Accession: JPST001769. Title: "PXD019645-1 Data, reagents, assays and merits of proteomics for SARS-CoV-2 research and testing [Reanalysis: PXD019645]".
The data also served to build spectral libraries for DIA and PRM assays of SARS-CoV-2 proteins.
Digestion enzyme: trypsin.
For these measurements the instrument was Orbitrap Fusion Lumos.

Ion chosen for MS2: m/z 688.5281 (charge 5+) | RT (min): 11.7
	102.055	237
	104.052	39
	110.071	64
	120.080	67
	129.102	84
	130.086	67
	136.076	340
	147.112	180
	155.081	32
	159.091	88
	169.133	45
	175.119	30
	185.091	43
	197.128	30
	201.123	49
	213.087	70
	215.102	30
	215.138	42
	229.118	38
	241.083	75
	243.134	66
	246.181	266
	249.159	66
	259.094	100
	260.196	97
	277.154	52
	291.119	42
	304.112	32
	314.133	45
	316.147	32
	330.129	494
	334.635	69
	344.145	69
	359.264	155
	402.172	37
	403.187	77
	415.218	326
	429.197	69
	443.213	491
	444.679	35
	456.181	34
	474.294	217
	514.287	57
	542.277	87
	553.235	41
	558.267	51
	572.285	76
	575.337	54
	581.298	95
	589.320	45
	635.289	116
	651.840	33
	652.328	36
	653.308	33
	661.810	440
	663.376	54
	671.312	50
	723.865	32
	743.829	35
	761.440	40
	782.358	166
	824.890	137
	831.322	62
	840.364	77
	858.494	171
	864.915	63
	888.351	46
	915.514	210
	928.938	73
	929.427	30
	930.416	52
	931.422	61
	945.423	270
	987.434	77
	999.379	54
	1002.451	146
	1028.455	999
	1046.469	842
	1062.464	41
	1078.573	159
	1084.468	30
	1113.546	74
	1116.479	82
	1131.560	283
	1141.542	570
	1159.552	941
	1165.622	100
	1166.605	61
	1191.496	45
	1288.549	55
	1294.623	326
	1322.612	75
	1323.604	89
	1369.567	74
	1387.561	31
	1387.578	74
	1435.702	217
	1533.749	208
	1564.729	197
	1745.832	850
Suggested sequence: DERPHFYTLYLEEPDSSGHSYGPVSSEVIK, 99%
Modified residues: none
Formula: C154H224N38O52
Mass error: -0.3 ppm
Bond coverage: 22 of 29
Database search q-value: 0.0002
Peak assignments: 147.112 (y1), 260.196 (y2), 359.264 (y3), 575.337 (y5), 761.440 (y7), 858.494 (y8), 915.514 (y9), 1078.573 (y10), 1165.622 (y11), 651.840 (y12²⁺), 723.865 (y14²⁺), 1533.749 (y15), 824.890 (y16²⁺), 1745.832 (y17), 1002.451 (y19²⁺), 635.289 (b5), 782.358 (b6), 945.423 (b7), 1046.469 (b8), 1159.552 (b9), 1322.612 (b10), 661.810 (b10²⁺), 1435.702 (b11), 1564.729 (b12), 129.102 (y1-H2O), 130.086 (y1-NH3), 864.915 (y17-NH3²⁺), 928.938 (y18-H2O²⁺), 929.427 (y18-NH3²⁺), 1028.455 (b8-H2O), 1141.542 (b9-H2O), 653.308 (b10-NH3²⁺), 1131.560 (a9), 1294.623 (a10), 155.081 (GP internal), 169.133 (PV-CO internal), 185.091 (PD-CO internal), 197.128 (PV internal), 201.123 (EV-CO internal), 213.087 (PD internal), 215.138 (TL internal), 229.118 (EV internal), 241.083 (EE-H2O internal), 243.134 (LE internal), 249.159 (LY-CO internal), 259.094 (EE internal), 277.154 (LY internal), 304.112 (SSE internal), 316.147 (SEV internal), 102.055 (imm(E)), 110.071 (imm(H)), 120.080 (imm(F)), 136.076 (imm(Y))